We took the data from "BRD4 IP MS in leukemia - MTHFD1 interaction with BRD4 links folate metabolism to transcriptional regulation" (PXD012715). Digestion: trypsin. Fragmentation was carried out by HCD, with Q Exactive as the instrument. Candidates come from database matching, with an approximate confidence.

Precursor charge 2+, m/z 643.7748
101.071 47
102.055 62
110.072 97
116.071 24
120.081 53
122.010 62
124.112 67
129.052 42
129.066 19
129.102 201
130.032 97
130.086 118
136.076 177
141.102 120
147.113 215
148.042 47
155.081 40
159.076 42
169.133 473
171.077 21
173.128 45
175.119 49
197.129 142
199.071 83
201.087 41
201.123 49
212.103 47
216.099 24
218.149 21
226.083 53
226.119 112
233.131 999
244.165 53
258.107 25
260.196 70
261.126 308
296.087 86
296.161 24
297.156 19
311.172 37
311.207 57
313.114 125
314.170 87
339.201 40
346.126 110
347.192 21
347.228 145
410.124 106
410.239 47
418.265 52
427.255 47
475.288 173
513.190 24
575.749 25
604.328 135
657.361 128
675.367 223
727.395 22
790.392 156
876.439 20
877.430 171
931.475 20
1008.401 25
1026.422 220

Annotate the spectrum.
  147.113 y(1) +K
  260.196 y(2) +L
  347.228 y(3) +S
  418.265 y(4) +A
  475.288 y(5) +G
  604.328 y(6) +E
  675.367 y(7) +A
  790.392 y(8) +N[+0.9840]
  877.430 y(9) +S
  1026.422 y(10) +C[+45.9877]
  261.126 b(2) +M[+15.9949]L
  410.124 b(3) +C[+45.9877]
  129.102 y(1)-H2O
  130.086 y(1)-NH3
  657.361 y(7)-H2O
  197.129 b(2)-CH4SO
  346.126 b(3)-CH4SO
  233.131 a(2)
  101.071 internal GA-CO
  129.066 internal GA
  159.076 internal AS
  173.128 internal SL-CO
  201.087 internal AE
  201.123 internal SL
  216.099 internal GAS
  258.107 internal AEG
  102.055 imm E

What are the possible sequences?
1. M[+15.9949]LC[+45.9877]SN[+0.9840]AEGASLK, high

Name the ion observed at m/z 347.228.
m/z 347.228 is due to y(3), that is, the last 3 residues (SLK), charge 1+.

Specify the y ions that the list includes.
y1, y2, y3, y4, y5, y6, y7, y8, y9 and y10.

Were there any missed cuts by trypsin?
No site was missed.

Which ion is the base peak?
The identity of the m/z 233.131 peak is a(2): the first 2 residues (ML), charge 1+, minus CO.